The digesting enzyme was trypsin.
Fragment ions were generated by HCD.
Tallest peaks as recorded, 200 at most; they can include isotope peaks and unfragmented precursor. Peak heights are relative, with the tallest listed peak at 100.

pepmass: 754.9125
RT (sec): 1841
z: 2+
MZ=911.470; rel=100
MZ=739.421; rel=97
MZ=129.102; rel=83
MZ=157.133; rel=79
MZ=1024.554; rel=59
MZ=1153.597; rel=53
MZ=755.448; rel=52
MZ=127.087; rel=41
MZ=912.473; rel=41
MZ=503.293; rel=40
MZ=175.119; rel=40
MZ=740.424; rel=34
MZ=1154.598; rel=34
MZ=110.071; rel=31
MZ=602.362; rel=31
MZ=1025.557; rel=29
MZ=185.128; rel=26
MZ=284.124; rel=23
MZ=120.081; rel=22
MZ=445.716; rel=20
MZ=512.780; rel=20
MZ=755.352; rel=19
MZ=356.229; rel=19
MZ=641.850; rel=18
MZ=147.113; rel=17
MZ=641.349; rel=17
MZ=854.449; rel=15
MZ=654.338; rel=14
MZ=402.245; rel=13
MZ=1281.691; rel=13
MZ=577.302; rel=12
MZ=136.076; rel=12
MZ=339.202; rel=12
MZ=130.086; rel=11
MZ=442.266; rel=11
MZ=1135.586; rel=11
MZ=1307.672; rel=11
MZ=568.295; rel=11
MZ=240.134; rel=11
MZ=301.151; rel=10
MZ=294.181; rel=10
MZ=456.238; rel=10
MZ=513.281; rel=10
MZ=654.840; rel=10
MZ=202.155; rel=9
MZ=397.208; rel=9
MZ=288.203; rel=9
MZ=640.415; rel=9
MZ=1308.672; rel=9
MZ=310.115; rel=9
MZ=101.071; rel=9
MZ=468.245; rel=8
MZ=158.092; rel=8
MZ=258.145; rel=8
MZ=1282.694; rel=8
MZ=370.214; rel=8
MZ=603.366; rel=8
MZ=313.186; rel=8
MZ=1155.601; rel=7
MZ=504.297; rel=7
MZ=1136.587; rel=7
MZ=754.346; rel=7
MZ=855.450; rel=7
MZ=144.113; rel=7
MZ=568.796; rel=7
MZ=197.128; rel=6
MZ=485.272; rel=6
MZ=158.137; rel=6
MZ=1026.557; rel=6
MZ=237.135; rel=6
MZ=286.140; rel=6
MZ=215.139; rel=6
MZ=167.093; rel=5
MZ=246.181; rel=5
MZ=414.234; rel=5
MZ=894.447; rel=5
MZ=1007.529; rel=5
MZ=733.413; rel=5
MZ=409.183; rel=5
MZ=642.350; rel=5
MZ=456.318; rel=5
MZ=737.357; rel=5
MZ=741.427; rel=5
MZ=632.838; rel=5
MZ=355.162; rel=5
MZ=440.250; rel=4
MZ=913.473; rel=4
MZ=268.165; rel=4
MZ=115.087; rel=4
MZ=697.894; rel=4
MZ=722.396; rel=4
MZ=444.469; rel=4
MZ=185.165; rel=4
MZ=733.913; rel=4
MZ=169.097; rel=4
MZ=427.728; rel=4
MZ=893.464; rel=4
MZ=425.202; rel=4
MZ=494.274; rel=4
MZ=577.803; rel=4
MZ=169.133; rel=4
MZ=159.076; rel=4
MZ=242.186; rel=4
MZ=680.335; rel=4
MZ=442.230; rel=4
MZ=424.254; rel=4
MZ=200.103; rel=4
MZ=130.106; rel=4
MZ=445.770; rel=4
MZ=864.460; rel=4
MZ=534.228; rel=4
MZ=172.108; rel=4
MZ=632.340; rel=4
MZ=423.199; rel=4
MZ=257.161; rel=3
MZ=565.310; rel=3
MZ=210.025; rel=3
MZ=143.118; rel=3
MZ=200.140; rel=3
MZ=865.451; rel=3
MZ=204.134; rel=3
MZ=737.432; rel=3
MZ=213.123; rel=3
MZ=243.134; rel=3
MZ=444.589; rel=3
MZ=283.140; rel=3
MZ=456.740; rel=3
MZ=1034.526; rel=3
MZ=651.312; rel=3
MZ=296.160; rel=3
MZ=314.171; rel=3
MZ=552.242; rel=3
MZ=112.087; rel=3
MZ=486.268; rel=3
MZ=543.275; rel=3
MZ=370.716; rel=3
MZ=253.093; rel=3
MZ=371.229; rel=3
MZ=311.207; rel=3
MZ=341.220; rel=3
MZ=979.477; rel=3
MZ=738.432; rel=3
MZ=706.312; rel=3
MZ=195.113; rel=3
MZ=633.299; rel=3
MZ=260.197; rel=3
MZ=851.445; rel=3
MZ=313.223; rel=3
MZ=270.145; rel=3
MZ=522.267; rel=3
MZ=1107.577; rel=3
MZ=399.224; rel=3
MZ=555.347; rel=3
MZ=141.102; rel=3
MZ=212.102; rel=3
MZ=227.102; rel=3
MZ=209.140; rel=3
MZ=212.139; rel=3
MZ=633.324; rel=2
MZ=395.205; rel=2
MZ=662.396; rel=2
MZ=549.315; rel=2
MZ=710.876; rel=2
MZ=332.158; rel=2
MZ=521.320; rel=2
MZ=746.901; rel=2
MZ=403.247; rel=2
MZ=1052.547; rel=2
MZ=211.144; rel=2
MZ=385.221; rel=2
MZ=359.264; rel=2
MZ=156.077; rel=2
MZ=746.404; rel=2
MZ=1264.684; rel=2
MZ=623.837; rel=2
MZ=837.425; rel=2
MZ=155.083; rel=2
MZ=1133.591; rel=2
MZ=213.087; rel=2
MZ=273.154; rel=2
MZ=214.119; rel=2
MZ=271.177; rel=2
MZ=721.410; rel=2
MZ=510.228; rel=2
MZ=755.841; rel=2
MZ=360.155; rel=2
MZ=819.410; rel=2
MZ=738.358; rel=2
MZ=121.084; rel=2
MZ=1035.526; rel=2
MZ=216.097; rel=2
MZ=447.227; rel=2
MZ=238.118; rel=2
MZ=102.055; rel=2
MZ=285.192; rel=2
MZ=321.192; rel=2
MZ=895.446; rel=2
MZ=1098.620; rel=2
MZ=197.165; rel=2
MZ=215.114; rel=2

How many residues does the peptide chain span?
Its length is 13 residues.

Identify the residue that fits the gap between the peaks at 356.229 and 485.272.
Peak-to-peak difference 129.043; matches glutamate (E), residue mass 129.043.

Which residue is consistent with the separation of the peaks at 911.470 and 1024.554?
Gap of 113.084 observed, consistent with residue mass 113.084 for leucine or isoleucine (L/I).

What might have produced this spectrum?
(carb)-AIKELGDHVTNLR
Probability: 99%

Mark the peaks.
102.055 -> E immonium | 110.071 -> H immonium | 112.087 -> R-NH3 immonium | 158.092 -> y1-NH3 | 175.119 -> y1 | 200.140 -> a2 | 209.140 -> internal HV-CO | 215.139 -> internal EL-CO | 216.097 -> internal TN | 237.135 -> internal HV | 240.134 -> internal KE-H2O | 242.186 -> internal IK | 243.134 -> internal EL | 253.093 -> internal DH | 258.145 -> internal KE | 271.177 -> y2-NH3 | 286.140 -> internal LGD | 288.203 -> y2 | 310.115 -> internal GDH | 339.202 -> b3-NH3 | 356.229 -> b3 | 370.214 -> y6++ | 370.716 -> y6++ 13C | 371.229 -> internal IKE | 385.221 -> y3-NH3 | 402.245 -> y3 | 403.247 -> y3 13C | 409.183 -> internal GDHV | 423.199 -> internal LGDH | 427.728 -> y7++ | 456.238 -> y8++ | 456.740 -> y8++ 13C | 468.245 -> b4-NH3 | 485.272 -> b4 | 486.268 -> y4-NH3 | 503.293 -> y4 | 504.297 -> y4 13C | 512.780 -> y9++ | 513.281 -> y9++ 13C | 568.295 -> y10-H2O++ | 568.796 -> y10-H2O++ 13C | 577.302 -> y10++ | 577.803 -> y10++ 13C | 602.362 -> y5 | 603.366 -> y5 13C | 632.340 -> y11-H2O++ | 632.838 -> y11-NH3++ | 641.349 -> y11++ | 641.850 -> y11++ 13C | 642.350 -> y11++ 13C2 | 697.894 -> y12++ | 721.410 -> y6-H2O | 722.396 -> y6-NH3 | 739.421 -> y6 | 740.424 -> y6 13C | 741.427 -> y6 13C2 | 746.404 -> p-NH3++ | 746.901 -> p-NH3++ 13C | 837.425 -> y7-NH3 | 854.449 -> y7 | 855.450 -> y7 13C | 893.464 -> y8-H2O | 894.447 -> y8-NH3 | 895.446 -> y8-NH3 13C | 911.470 -> y8 | 912.473 -> y8 13C | 913.473 -> y8 13C2 | 1007.529 -> y9-NH3 | 1024.554 -> y9 | 1025.557 -> y9 13C | 1026.557 -> y9 13C2 | 1107.577 -> b10 | 1135.586 -> y10-H2O | 1136.587 -> y10-H2O 13C | 1153.597 -> y10 | 1154.598 -> y10 13C | 1155.601 -> y10 13C2 | 1281.691 -> y11 | 1282.694 -> y11 13C
Probable co-eluting peptide: VLQAHISDTSVIVK [z=2] - 147.113 -> y1 | 246.181 -> y2 | 341.220 -> b3 | 359.264 -> y3 | 549.315 -> b5 | 662.396 -> b6 | 864.460 -> b8 | 1098.620 -> y10 | 1264.684 -> b12